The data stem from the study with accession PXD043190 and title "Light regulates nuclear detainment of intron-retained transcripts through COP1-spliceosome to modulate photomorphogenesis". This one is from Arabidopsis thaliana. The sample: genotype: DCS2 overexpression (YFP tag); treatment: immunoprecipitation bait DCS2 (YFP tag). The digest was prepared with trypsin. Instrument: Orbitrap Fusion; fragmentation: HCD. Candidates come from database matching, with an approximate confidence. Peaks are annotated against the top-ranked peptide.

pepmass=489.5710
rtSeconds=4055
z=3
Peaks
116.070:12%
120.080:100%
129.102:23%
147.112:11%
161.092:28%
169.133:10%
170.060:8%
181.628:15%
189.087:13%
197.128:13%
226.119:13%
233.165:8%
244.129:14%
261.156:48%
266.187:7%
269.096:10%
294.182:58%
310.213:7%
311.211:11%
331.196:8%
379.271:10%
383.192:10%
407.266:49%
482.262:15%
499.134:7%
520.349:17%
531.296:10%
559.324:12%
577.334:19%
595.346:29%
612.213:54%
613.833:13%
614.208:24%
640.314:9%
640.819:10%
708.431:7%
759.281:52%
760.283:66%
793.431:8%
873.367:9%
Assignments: 169.133 a_2, 197.128 b_2, 266.187 a_3, 294.182 b_3, 383.192 internal PPST, 482.262 b_5, 577.334 b_6-H2O, 595.346 b_6, 708.431 b_7, 759.281 y_6
Match: VPPSTLLEEHTDE
Confidence: moderate
Measured neutral mass: 1465.691 Da